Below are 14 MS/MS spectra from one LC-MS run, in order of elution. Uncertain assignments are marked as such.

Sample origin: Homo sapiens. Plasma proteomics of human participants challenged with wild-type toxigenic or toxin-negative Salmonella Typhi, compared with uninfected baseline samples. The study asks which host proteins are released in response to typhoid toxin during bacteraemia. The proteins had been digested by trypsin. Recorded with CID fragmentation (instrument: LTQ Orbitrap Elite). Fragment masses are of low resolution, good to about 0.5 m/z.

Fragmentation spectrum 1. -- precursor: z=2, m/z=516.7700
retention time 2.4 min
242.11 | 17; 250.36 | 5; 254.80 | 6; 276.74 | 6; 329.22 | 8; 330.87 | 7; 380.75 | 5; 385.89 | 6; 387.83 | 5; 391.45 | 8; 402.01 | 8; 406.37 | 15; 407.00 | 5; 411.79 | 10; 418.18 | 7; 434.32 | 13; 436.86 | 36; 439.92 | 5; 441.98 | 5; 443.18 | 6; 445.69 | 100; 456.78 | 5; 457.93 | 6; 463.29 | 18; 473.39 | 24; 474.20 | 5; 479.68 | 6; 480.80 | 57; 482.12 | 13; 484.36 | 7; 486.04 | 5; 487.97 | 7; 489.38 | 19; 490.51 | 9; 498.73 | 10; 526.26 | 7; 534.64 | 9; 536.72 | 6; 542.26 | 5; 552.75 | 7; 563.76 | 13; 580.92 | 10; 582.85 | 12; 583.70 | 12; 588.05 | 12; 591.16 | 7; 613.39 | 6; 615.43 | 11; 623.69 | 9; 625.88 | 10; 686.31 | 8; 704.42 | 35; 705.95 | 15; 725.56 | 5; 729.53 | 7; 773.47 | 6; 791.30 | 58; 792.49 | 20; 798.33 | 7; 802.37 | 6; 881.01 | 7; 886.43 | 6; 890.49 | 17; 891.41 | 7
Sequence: AAVSGSAAAEAK
Conf.: almost certain
Molecular formula: C42H73N13O17; Precursor error: +0.7 ppm; Matched intensity: 47%; Cleavages seen: 7 of 11; Order taken from the database: G5-S6, A9-A11
Fragment ions:
- y10++, 445.69
- y9, 791.30
- y10-H2O++, 436.86
- y8, 704.42
- b6, 473.39
- y9 iso1, 792.49
- y5, 489.38
- b3, 242.11
- y10, 890.49
- b8, 615.43
- b7-H2O, 526.26
- y10 iso1, 891.41
- y4, 418.18
- y9-H2O, 773.47
- b11, 886.43
- y6-H2O, 542.26
- b6 iso1, 474.20

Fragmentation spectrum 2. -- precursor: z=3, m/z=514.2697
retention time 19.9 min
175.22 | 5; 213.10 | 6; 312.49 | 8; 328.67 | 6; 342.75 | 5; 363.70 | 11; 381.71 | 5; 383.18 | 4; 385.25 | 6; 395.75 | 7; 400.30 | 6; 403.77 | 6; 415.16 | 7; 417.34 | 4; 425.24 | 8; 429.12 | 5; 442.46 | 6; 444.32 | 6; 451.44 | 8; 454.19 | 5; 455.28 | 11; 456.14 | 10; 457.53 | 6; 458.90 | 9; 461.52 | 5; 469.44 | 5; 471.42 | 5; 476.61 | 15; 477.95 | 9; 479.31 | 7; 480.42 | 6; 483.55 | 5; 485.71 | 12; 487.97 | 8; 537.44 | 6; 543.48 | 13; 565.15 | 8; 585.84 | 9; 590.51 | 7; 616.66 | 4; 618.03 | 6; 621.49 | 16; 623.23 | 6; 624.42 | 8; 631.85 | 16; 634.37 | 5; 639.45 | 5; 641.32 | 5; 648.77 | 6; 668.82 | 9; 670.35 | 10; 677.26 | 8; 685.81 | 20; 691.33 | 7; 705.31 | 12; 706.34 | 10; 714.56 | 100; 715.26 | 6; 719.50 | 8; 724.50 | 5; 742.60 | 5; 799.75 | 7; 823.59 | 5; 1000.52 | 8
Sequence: IGEIKEETTS(fo)HLR
Conf.: about even
Next best: IGEIKEETT(fo)SHLR (less likely)
Fragment ions, taking the likeliest candidate:
- y12++, 714.56
- y11++, 685.81
- y10++, 621.49
- y12+++, 476.61
- y12-H2O++, 705.31
- b6, 670.35
- y3, 425.24
- y9++, 565.15
- y8, 1000.52
- b7++, 400.30
- y5, 641.32
- y1, 175.22

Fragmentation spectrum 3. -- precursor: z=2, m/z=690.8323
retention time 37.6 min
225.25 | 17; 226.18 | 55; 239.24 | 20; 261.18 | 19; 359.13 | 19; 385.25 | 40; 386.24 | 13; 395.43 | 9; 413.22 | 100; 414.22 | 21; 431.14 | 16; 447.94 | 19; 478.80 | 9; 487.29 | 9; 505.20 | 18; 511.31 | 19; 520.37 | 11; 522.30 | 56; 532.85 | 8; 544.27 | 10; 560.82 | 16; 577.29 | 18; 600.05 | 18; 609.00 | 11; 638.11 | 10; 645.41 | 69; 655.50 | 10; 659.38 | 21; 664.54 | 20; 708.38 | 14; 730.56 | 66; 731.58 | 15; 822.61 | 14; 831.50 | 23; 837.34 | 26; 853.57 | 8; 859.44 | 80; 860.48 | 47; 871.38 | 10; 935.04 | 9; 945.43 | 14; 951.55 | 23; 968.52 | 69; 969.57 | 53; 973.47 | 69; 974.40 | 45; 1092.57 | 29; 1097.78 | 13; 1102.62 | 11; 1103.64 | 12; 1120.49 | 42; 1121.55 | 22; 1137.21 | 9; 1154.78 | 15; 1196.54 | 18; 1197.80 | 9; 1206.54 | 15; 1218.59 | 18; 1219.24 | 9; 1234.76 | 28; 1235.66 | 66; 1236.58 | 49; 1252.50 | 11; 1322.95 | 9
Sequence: (fo)-RVEPYGENFNK
Conf.: highly likely
Molecular formula: C61H89N17O20; Precursor error: +2.2 ppm; Matched intensity: 48%; Cleavages seen: 7 of 10; Order taken from the database: V2-E3, G6-E7, N10-K11
Fragment ions:
- b3, 413.22
- b7, 859.44
- y8, 968.52
- b8, 973.47
- y4, 522.30
- y8 iso1, 969.57
- b7 iso1, 860.48
- b8 iso1, 974.40
- b9, 1120.49
- a3, 385.25
- a9, 1092.57
- b9 iso1, 1121.55
- b3 iso1, 414.22
- y2, 261.18
- y10, 1196.54
- b9++, 560.82
- a10, 1206.54
- y6, 708.38
- b9-H2O, 1102.62
- y7, 871.38
- b8++, 487.29

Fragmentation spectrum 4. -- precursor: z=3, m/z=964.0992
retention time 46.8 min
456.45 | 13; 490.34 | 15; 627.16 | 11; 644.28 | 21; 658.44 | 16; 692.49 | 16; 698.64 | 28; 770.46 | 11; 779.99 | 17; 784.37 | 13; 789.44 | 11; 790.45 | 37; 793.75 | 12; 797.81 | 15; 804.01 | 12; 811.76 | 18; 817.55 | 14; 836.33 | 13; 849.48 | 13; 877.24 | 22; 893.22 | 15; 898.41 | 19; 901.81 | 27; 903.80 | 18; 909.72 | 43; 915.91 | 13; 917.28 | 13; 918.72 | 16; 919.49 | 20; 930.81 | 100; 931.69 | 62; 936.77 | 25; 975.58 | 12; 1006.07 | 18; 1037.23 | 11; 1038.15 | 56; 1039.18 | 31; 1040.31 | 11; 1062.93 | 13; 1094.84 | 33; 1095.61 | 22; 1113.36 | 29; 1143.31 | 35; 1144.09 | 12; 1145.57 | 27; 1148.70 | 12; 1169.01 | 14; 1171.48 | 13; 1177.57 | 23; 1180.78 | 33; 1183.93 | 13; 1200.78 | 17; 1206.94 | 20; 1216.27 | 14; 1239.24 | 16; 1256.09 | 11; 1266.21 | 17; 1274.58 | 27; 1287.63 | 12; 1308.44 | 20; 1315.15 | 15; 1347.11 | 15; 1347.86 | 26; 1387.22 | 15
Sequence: VPFDAATLHTSTAMAAQHGM(ox)DDDGTGQK via the M+1 peak
Conf.: more likely than not
Next best: VPFDAATLHTSTAMAAQHGM(ox)DDDGTGQ(deam)K (less likely)
Fragment ions, taking the likeliest candidate:
- y27+++, 930.81
- y20++, 1038.15
- b22++, 1143.31
- y21++, 1094.84
- y23++, 1180.78
- b26++, 1308.44
- b23++, 1200.78
- y20+++, 692.49
- y26++, 1347.11
- y5, 490.34
- y24++, 1216.27
- b16++, 793.75
- y15++, 789.44

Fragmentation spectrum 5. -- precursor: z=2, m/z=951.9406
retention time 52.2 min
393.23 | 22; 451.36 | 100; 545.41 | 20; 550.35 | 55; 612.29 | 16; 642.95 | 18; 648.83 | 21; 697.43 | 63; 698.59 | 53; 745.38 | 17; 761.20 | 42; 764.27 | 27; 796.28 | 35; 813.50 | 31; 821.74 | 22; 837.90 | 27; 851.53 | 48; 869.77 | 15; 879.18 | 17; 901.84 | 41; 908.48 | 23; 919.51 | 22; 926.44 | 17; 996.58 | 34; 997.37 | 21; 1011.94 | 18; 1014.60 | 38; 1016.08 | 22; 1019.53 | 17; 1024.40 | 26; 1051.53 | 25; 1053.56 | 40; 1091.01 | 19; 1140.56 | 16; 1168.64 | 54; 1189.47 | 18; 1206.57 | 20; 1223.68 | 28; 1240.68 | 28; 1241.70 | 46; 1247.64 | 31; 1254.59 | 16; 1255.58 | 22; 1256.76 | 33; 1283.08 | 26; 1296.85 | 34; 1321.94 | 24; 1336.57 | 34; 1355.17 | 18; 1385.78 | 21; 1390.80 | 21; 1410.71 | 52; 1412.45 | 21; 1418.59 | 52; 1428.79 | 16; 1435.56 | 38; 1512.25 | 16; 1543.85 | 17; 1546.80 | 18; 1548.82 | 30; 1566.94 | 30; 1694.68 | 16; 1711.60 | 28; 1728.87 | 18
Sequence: YNSQNQS(fo)NNQFVLYR
Conf.: highly likely
Molecular formula: C82H119N25O28; Precursor error: +0.5 ppm; Matched intensity: 29%; Cleavages seen: 9 of 14; Order taken from the database: Y1-N2, S3-Q4, N8-Q10, L13-Y14
Fragment ions:
- y3, 451.36
- y5, 697.43
- y4, 550.35
- y9, 1168.64
- y11, 1410.71
- y8, 1053.56
- b11-NH3, 1336.57
- y10, 1296.85
- y13++, 813.50
- y10++, 648.83
- b10, 1206.57
- b14, 1728.87
- b10-NH3, 1189.47

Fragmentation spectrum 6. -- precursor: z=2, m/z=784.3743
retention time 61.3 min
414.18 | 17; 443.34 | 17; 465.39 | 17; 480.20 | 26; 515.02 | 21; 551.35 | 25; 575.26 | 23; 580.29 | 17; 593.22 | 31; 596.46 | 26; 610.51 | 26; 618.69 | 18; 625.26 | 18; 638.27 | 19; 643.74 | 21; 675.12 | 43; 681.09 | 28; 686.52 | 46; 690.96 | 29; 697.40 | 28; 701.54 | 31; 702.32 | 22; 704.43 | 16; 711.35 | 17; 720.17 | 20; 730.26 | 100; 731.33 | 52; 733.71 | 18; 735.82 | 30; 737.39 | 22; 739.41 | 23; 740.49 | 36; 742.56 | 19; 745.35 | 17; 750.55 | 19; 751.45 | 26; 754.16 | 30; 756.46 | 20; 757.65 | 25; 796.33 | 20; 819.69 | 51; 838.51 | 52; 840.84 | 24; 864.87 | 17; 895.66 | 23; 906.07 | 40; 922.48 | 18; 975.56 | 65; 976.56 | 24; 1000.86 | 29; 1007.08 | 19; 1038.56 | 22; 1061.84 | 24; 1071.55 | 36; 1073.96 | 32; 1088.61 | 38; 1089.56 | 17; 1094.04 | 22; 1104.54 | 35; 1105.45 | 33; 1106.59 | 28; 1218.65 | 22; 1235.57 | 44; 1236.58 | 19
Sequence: (fo)-C(cam)FKEHSSLAFWK
Conf.: about even
Next best: C(cam)FK(fo)EHSSLAFWK (less likely)
Fragment ions, taking the likeliest candidate:
- b5, 730.26
- y8, 975.56
- y7, 838.51
- b5 iso1, 731.33
- b10, 1235.57
- b9, 1088.61
- y9, 1104.54
- b4, 593.22
- y3, 480.20
- y6, 751.45
- y4, 551.35
- y8 iso1, 976.56
- b4-H2O, 575.26
- b10 iso1, 1236.58
- b9 iso1, 1089.56

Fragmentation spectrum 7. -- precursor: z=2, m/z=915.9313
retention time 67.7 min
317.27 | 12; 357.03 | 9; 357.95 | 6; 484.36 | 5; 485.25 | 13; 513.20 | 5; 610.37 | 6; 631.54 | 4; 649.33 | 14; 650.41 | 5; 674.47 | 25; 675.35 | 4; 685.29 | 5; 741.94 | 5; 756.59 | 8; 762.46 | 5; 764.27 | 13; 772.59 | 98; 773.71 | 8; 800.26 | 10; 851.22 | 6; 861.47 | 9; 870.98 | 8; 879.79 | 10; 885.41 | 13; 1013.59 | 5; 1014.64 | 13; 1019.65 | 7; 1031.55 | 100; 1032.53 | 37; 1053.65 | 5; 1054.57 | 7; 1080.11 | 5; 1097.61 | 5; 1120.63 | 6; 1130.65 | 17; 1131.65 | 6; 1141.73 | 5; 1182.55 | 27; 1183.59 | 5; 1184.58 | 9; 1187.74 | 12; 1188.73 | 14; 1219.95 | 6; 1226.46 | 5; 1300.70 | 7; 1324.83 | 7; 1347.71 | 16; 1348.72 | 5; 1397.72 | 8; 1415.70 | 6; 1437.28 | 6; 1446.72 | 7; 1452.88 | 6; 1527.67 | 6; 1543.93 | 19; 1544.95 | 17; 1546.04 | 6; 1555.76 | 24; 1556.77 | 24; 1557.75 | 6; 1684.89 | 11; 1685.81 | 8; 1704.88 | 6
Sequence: (fo)-C(cam)VPVC(cam)GVPREPFEEK
Conf.: highly likely
Molecular formula: C79H123N21O25S2; Precursor error: +2.2 ppm; Matched intensity: 65%; Cleavages seen: 10 of 14; Order taken from the database: C1-V2, P8-R9, P11-E13
Fragment ions:
- y8, 1031.55
- y13++, 772.59
- y8 iso1, 1032.53
- b10, 1182.55
- y11++, 674.47
- b13, 1555.76
- b13 iso1, 1556.77
- y13, 1543.93
- y13 iso1, 1544.95
- y9, 1130.65
- y11, 1347.71
- y5, 649.33
- y8-NH3, 1014.64
- y10, 1187.74
- b14, 1684.89
- b7, 800.26
- b14 iso1, 1685.81
- y12, 1446.72
- y9 iso1, 1131.65
- a13, 1527.67
- b10 iso1, 1183.59
- y8-H2O, 1013.59
- y5 iso1, 650.41
- y11 iso1, 1348.72
- b9, 1053.65
- b4, 484.36

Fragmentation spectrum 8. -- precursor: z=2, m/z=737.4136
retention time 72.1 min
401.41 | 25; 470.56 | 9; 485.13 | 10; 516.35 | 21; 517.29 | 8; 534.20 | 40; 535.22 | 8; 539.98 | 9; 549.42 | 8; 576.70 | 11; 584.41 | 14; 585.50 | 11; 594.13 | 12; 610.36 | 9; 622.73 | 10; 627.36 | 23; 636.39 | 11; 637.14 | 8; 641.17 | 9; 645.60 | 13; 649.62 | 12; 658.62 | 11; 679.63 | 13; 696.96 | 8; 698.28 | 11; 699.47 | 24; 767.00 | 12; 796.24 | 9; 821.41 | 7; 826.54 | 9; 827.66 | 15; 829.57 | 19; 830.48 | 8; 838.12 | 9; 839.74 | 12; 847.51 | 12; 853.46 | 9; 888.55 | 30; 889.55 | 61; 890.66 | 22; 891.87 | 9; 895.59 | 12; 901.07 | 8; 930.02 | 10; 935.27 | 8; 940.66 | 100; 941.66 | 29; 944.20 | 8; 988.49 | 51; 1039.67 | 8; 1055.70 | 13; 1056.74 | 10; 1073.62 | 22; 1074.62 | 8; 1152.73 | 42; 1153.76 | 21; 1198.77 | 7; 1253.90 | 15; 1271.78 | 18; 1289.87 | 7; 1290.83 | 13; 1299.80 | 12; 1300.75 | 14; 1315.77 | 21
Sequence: (fo)-RHPDLSIPELLR
Conf.: highly likely
Molecular formula: C65H108N20O19; Precursor error: +1.8 ppm; Matched intensity: 44%; Cleavages seen: 8 of 11; Order taken from the database: S6-I7, P8-E9
Fragment ions:
- y8, 940.66
- y10, 1152.73
- b4, 534.20
- y8 iso1, 941.66
- y3, 401.41
- y5, 627.36
- b9, 1073.62
- y10 iso1, 1153.76
- b4-H2O, 516.35
- b7-H2O, 829.57
- y11-H2O or a11, 1271.78
- y7, 827.66
- y9, 1055.70
- y11++, 645.60
- b7, 847.51
- b11, 1299.80
- y9 iso1, 1056.74
- b4 iso1, 535.22
- b9 iso1, 1074.62
- y11, 1289.87

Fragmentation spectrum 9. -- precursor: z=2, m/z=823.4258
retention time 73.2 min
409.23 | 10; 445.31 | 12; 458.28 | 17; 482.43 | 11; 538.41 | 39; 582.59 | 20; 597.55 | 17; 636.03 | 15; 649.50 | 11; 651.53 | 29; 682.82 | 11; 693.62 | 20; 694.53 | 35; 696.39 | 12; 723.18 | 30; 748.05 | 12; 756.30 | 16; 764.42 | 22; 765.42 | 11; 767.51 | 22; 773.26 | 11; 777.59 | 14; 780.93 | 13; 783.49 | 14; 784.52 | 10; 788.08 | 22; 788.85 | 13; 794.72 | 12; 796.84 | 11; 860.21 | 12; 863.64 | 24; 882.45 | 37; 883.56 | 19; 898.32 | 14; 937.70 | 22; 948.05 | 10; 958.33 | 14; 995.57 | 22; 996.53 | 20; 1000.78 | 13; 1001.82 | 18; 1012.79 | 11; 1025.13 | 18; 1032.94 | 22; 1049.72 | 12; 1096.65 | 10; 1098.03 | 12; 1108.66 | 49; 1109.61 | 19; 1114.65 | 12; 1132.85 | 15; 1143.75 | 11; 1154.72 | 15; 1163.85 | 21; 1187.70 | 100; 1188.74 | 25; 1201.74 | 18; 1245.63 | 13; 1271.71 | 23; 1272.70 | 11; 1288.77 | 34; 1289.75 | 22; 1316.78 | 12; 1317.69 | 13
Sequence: (fo)-TEVSSNHVLIYLDK
Conf.: highly likely
Molecular formula: C73H116N18O25; Precursor error: +0.7 ppm; Matched intensity: 38%; Cleavages seen: 10 of 13; Order taken from the database: T1-E2, L12-K14
Fragment ions:
- b10, 1108.66
- y4, 538.41
- b8, 882.45
- y12++, 694.53
- y11, 1288.77
- y5, 651.53
- y7, 863.64
- b11, 1271.71
- y11 iso1, 1289.75
- b9, 995.57
- y6, 764.42
- b8 iso1, 883.56
- b10 iso1, 1109.61
- y10, 1201.74
- b7, 783.49
- y8, 1000.78
- b4, 445.31
- y9, 1114.65
- b11 iso1, 1272.70
- y9-H2O, 1096.65

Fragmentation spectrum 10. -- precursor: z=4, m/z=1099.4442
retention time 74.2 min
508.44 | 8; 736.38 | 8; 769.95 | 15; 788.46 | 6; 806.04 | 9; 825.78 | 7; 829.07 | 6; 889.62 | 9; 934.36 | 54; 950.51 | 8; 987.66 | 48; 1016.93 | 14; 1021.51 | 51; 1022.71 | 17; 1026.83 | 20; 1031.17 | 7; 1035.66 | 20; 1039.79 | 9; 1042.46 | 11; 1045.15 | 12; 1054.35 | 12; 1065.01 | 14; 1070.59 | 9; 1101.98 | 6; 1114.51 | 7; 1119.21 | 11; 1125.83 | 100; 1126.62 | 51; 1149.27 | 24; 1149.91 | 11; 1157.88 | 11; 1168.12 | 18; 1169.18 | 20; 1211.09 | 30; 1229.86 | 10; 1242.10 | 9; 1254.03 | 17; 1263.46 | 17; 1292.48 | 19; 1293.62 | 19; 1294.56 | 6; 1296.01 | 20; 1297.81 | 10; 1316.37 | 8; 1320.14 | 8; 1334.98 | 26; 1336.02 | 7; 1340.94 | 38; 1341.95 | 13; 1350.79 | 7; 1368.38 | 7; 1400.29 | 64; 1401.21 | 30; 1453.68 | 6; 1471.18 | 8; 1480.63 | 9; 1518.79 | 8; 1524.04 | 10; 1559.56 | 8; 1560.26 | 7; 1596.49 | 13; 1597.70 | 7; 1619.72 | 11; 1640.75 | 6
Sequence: LYVPYEQGAPC(cam)ASC(cam)PDN(deam)C(cam)DDGLC(cam)TNGC(cam)KYEDLYSNC(cam)K
Conf.: less likely
Next best: LYVPYEQGAPC(cam)ASC(cam)PDNC(cam)DDGLC(cam)TN(deam)GC(cam)KYEDLYSNC(cam)K (less likely); LYVPYEQGAPC(cam)ASC(cam)PDNC(cam)DDGLC(cam)TNGC(cam)KYEDLYSNC(cam)K via the M+1 peak (less likely)
Fragment ions, taking the likeliest candidate:
- y28+++, 1125.83
- y23++, 1400.29
- b9, 1021.51
- y34+++, 1340.94
- y31+++, 1211.09
- y30+++, 1168.12
- y32+++, 1254.03
- b14, 1596.49
- b18++, 1042.46
- b20++, 1157.88
- y25++, 1524.04
- y26+++, 1039.79
- y26++, 1559.56
- b8, 950.51
- y24-H2O++, 1471.18
- y4, 508.44
- y12-H2O, 1518.79
- y13++, 825.78

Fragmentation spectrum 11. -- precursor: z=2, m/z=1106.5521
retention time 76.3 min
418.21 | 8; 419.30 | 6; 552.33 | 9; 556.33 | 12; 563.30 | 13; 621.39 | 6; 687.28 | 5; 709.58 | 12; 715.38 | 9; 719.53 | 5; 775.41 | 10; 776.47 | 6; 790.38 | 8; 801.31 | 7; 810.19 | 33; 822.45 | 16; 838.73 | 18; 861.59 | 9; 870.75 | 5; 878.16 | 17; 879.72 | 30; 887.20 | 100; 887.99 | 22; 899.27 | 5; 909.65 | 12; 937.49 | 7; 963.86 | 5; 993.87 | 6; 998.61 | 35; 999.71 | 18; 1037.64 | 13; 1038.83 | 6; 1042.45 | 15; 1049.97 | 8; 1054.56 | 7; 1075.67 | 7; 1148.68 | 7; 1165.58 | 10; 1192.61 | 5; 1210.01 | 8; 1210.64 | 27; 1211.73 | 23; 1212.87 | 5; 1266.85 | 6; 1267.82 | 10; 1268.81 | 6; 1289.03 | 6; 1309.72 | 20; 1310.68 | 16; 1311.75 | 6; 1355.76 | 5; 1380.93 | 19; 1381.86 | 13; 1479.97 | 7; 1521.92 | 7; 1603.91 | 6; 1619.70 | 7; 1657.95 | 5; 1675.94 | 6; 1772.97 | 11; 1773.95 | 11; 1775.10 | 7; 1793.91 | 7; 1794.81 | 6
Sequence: (fo)-QLGLPGPPDVPDHAAYHPFR
Conf.: more likely than not
Fragment ions:
- y16++, 887.20
- y8, 998.61
- y14++, 810.19
- y10, 1210.64
- y10 iso1, 1211.73
- y11, 1309.72
- y8 iso1, 999.71
- y15++, 838.73
- y16-H2O++, 878.16
- y11 iso1, 1310.68
- y4, 556.33
- y16 iso1, 1773.95
- y16, 1772.97
- y7, 861.59
- y6, 790.38
- y13, 1521.92
- b17, 1793.91
- b17 iso1, 1794.81
- y15, 1675.94
- y3, 419.30
- y5, 719.53
- y15-H2O, 1657.95
- y10-H2O, 1192.61

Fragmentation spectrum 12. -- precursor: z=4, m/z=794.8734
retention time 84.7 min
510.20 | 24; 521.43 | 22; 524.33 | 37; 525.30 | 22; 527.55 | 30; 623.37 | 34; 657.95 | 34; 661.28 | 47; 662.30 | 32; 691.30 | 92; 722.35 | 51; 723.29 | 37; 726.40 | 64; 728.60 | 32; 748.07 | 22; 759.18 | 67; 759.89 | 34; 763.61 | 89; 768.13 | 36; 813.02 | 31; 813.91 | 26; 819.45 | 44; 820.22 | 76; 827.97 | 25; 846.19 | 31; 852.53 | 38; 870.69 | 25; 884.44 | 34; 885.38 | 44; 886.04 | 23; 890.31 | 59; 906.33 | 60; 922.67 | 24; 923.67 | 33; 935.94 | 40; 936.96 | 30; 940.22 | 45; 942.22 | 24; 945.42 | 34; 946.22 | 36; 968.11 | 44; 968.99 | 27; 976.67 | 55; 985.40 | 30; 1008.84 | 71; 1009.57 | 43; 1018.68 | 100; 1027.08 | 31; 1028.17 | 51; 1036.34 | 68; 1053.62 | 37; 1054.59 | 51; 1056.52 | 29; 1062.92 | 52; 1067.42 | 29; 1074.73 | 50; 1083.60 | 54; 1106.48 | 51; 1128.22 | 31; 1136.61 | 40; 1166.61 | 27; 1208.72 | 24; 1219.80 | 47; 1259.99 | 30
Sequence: (fo)-C(cam)SPHLVLSALTSDNHGATYAFSGTHYWR
Conf.: more likely than not
Next best: C(cam)S(fo)PHLVLSALTSDNHGATYAFSGTHYWR (less likely)
Fragment ions, taking the likeliest candidate:
- y7, 906.33
- b20++, 1062.92
- b6, 722.35
- b10, 1106.48
- y4, 661.28
- y6, 819.45
- y3, 524.33
- y15++, 884.44
- b18++, 945.42
- b5, 623.37
- y20++, 1128.22
- b19++, 1027.08
- y17++, 985.40
- y16++, 942.22
- b4, 510.20
- b17-H2O++, 886.04

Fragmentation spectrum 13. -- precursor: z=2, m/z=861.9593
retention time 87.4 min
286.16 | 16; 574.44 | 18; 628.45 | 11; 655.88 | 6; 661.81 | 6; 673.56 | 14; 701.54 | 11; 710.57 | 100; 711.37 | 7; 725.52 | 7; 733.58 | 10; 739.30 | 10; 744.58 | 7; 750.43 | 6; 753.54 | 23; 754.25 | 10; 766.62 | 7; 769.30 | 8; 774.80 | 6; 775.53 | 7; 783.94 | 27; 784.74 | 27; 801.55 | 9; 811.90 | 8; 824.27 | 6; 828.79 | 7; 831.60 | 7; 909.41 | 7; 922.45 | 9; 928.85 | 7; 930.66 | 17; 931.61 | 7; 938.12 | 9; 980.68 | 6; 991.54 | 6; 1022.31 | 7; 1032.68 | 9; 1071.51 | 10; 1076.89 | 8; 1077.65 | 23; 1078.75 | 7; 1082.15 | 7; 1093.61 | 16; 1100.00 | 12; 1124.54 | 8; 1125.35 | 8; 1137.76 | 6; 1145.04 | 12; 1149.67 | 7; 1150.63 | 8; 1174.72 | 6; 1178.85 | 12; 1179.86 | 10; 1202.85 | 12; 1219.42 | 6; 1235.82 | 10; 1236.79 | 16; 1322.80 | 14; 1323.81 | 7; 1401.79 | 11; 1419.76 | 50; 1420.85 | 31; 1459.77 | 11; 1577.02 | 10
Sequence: (fo)-KFPSGTFEQVSQLVK
Conf.: highly likely
Molecular formula: C79H123N19O24; Precursor error: +3.0 ppm; Matched intensity: 59%; Cleavages seen: 12 of 14; Order taken from the database: Q12-V14
Fragment ions:
- y13++, 710.57
- y13, 1419.76
- y13 iso1, 1420.85
- y14++, 783.94
- y9, 1077.65
- y5, 574.44
- y8, 930.66
- b11, 1236.79
- b2-H2O, 286.16
- y12, 1322.80
- y6, 673.56
- y10, 1178.85
- y13-H2O++, 701.54
- y13-H2O, 1401.79
- b6-H2O, 628.45
- b13-H2O, 1459.77
- y11, 1235.82
- b14, 1577.02
- y10 iso1, 1179.86
- b8, 922.45
- y7, 801.55
- b9-H2O, 1032.68
- y12 iso1, 1323.81
- b10, 1149.67
- y8 iso1, 931.61
- b7-H2O, 775.53
- y9 iso1, 1078.75

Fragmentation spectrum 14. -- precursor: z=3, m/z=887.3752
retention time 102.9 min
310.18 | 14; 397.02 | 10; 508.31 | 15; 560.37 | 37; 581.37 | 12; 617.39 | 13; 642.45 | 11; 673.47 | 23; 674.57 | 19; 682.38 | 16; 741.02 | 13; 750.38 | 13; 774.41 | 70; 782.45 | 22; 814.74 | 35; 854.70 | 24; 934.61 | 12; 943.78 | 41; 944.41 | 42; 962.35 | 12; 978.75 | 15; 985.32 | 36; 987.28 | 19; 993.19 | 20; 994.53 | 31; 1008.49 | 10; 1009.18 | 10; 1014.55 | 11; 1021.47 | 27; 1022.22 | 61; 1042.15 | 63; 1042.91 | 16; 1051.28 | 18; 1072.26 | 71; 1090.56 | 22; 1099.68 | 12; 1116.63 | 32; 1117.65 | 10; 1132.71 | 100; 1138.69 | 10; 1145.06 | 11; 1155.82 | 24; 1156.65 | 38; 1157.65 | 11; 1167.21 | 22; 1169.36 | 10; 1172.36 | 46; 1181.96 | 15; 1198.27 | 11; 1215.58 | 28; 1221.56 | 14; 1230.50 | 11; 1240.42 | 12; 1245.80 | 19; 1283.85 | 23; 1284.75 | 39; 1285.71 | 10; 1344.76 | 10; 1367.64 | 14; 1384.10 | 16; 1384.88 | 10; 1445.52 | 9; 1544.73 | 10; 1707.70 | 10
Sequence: SLPGES(ph)EEMM(ox)EEVDQVTLYSYK
Conf.: about even
Next best: SLPGES(ph)EEM(ox)MEEVDQVTLYSYK (less likely); S(ph)LPGESEEMM(ox)EEVDQVTLYSYK (less likely)
Fragment ions, taking the likeliest candidate:
- b19++, 1132.71
- y6, 774.41
- b18-H2O++, 1042.15
- b16++, 943.78
- y4, 560.37
- b17-H2O++, 985.32
- y9, 1116.63
- b17++, 994.53
- y10, 1215.58
- y5, 673.47
- b20-H2O++, 1167.21
- b18++, 1051.28
- b7-H3PO4, 682.38
- y19++ or y20-H3PO4++, 1181.96
- y2, 310.18
- y20-H2O++, 1221.56
- y9-NH3, 1099.68
- y20++, 1230.50
- y9 iso1, 1117.65
- b10-H2O, 1169.36
- y11, 1344.76
- y3, 397.02
- b13, 1544.73
- b12, 1445.52